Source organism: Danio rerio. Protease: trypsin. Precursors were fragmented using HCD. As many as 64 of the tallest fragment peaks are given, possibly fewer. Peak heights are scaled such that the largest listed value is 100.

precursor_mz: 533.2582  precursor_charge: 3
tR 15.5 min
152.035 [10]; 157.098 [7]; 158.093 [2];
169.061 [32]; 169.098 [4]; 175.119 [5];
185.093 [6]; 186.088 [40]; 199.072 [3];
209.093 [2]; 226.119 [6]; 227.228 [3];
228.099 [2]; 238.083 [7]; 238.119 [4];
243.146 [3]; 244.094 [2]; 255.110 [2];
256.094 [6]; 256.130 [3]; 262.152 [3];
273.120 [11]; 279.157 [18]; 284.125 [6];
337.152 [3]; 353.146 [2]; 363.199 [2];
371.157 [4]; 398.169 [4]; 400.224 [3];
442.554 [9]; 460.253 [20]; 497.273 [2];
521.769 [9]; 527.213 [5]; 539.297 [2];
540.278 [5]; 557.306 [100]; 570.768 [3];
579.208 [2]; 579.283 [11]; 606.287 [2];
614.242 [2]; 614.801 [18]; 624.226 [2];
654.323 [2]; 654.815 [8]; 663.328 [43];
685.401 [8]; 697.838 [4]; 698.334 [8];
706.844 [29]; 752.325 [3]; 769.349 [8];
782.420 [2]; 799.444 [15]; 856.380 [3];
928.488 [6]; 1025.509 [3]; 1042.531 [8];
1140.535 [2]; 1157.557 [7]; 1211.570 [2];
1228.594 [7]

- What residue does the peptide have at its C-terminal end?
  R, that is, arginine.

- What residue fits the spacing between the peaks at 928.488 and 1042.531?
  The two peaks differ by 114.043; this matches asparagine (N), residue mass 114.043.

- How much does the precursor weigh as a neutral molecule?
  Subtract 1.00728 from the m/z and multiply the result by 3: 1596.753 Da.

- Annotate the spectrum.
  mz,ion
175.119,y1 +R
262.152,y2 +S
363.199,y3 +T
460.253,y4 +P
557.306,y5 +P
279.157,y5++
685.401,y6 +K
799.444,y7 +N
400.224,y7++
928.488,y8 +E
1042.531,y9 +N
521.769,y9++
1157.557,y10 +N[+0.9840]
579.283,y10++
1228.594,y11 +A
614.801,y11++
663.328,y12++ +P
442.554,y12+++
706.844,y13++ +S
186.088,b2 +GQ
273.120,b3 +S
539.297,y5-H2O
540.278,y5-NH3
782.420,y7-NH3
1025.509,y9-NH3
1140.535,y10-NH3
570.768,y10-NH3++
1211.570,y11-NH3
606.287,y11-NH3++
654.323,y12-H2O++
654.815,y12-NH3++
697.838,y13-H2O++
698.334,y13-NH3++
169.061,b2-NH3
255.110,b3-H2O
256.094,b3-NH3
353.146,b4-NH3
158.093,a2
157.098,SP-CO internal
169.098,PA internal
185.093,SP internal
238.119,SPA-H2O internal
243.146,NK internal
244.094,NE internal
256.130,SPA internal
284.125,PAN[+0.9840] internal
371.157,SPAN[+0.9840] internal
398.169,PAN[+0.9840]N internal
527.213,PAN[+0.9840]NE internal

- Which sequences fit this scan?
  GQSPAN[+0.9840]NENKPPTSR
Reliability: 99%